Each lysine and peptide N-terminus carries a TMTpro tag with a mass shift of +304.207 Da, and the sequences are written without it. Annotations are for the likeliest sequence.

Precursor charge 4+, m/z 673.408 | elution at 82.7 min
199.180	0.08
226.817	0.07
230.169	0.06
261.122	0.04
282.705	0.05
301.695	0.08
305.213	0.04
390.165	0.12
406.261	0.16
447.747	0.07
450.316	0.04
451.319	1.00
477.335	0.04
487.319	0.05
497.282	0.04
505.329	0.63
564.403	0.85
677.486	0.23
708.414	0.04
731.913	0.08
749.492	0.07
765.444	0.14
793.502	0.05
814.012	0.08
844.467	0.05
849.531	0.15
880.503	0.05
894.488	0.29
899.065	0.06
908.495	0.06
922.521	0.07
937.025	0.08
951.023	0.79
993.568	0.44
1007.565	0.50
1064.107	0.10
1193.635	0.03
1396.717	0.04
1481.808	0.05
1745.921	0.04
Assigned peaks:
451.32: y1 +K
564.40: y2 +I
282.71: y2++
677.49: y3 +I
749.49: y11++
814.01: y12++ +E
849.53: y13++ +A
899.07: y14++ +V
406.26: b1 +T
505.33: b2 +V
765.44: b4 +PY
894.49: b5 +E
1193.64: b8 +VAE
731.91: b10++ +IR
844.47: b12++ +PQ
922.52: b14++ +VG
951.02: b15++ +G
1007.57: b16++ +I
1064.11: b17++ +I
487.32: b2-H2O
477.34: a2
261.12: int PY
390.17: int PYE
305.21: tag ion
Ranking:
* TVPYEVAEIRPQVGGIIIK	0.99
Modified residues: only the fixed ones | Molecular formula: C112[13C]14H210N26[15N]4O33 | Monoisotopic mass: 2689.6028 Da | Bonds covered: 14 of 18 | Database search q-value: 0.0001 | Neutral mass: 2689.603 Da

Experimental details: The digest was prepared with trypsin. Spectra from Orbitrap Fusion Lumos.